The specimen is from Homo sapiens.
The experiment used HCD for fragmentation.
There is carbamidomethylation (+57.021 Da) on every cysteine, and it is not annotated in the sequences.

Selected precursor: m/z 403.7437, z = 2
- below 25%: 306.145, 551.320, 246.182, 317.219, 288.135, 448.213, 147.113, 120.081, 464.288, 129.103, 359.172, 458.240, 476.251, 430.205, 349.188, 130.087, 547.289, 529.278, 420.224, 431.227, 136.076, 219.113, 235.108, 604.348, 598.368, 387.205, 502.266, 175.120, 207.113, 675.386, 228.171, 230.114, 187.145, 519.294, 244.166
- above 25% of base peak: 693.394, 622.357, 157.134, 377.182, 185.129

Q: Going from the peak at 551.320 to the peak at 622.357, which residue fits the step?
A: The difference is 71.037, which corresponds to alanine (A), residue mass 71.037.

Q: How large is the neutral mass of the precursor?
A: Taking the proton mass 1.00728 off the m/z and then multiplying by 2 gives 805.473 Da.

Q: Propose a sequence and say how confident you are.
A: IAASFAVK
ID confidence: 99%

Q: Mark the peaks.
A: imm F (120.081), y1-H2O (129.103), y1-NH3 (130.087), y1 (147.113), a2 (157.134), b2 (185.129), int(SF-CO) (207.113), int(FA) (219.113), a3 (228.171), int(AAS) (230.114), int(SF) (235.108), y2 (246.182), int(ASF-H2O) (288.135), int(ASF) (306.145), y3 (317.219), int(AASF) (377.182), y4 (464.288), y5 (551.320), y6-H2O (604.348), y6 (622.357), y7-H2O (675.386), y7 (693.394)

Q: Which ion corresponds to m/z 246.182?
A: Peak at m/z 246.182, assigned y2: the last 2 residues (VK), charge 1+.

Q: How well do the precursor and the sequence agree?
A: Calculated m/z 403.7422 implies an error of +3.8 ppm.

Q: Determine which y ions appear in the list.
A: y1, y2, y3, y4, y5, y6 and y7.

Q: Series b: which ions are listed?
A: b2.